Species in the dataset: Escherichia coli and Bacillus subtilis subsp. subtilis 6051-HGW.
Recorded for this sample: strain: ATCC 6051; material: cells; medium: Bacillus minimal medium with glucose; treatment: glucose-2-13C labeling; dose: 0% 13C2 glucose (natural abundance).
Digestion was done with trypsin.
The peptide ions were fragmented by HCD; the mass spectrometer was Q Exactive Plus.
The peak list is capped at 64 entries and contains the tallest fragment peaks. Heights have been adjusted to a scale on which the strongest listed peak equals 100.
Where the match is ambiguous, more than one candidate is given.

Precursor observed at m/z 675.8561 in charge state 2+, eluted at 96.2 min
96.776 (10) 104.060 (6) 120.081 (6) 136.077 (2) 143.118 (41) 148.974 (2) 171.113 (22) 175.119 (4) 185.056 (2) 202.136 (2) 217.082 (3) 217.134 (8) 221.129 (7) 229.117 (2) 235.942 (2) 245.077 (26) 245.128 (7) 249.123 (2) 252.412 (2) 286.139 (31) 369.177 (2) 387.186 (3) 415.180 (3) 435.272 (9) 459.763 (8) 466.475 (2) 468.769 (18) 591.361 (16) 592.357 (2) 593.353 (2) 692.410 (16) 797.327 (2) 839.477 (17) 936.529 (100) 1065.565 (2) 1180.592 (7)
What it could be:
* GLDEPFTGVFIR: 0.99
Calculated monoisotopic mass: 1349.6980 Da
Precursor error: -0.2 ppm
Share of listed intensity explained: 91%
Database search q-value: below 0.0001
Protein match: Pyridoxal 5'-phosphate synthase subunit PdxT (pdxT, P37528)
Location: 124-135
Taxon: Bacillus subtilis
Observed mass: 1349.698 Da
Peak labels: 936.529 y8, 143.118 a2, 286.139 b3, 245.077 internal-DE, 171.113 b2, 468.769 y8²⁺, 839.477 y7, 692.410 y6, 591.361 y5, 435.272 y3, 459.763 y8-H2O²⁺, 217.134 internal-PF-CO, 245.128 internal-PF, 1180.592 y10, 221.129 internal-FT-CO, 120.081 imm(F), 175.119 y1, 217.082 internal-DE-CO, 387.186 a4, 415.180 b4, 249.123 internal-FT, 229.117 internal-LD, 1065.565 y9